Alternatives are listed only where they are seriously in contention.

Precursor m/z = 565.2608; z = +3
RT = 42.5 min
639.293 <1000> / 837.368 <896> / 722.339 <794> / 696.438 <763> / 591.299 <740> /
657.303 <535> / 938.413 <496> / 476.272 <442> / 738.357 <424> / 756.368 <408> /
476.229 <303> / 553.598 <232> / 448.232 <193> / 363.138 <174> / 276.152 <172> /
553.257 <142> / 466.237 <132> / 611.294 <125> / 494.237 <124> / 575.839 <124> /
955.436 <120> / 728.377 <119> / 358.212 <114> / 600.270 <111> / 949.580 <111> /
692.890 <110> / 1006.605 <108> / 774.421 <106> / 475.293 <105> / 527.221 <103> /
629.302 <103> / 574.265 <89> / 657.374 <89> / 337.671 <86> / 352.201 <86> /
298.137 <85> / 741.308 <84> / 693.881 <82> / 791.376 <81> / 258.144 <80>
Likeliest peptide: EGGHIYVTDMDSIEK
Estimated confidence: 0.99
Could also be: none in contention
Formula: C72H112N18O27S
Calculated monoisotopic mass: 1692.7665 Da
Precursor mass error: -3.5 ppm
Explained intensity: 67%
Bonds covered: 8 of 14
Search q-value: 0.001
Cleavage: one end was not made by the enzyme
Assigned peaks: 258.144 -> y2-18, 276.152 -> y2, 363.138 -> b4-18, 476.229 -> b5-18, 476.272 -> y4, 494.237 -> b5, 591.299 -> y5, 629.302 -> a6, 639.293 -> b6-18, 657.303 -> b6, 722.339 -> y6, 728.377 -> a7, 738.357 -> b7-18, 756.368 -> b7, 837.368 -> y7, 938.413 -> y8

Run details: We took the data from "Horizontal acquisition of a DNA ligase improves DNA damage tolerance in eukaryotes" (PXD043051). This sample is of Adineta vaga origin. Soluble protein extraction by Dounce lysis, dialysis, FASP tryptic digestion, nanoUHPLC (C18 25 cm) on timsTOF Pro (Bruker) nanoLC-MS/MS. Proteolytic enzyme: trypsin. Analysis was carried out on timsTOF Pro.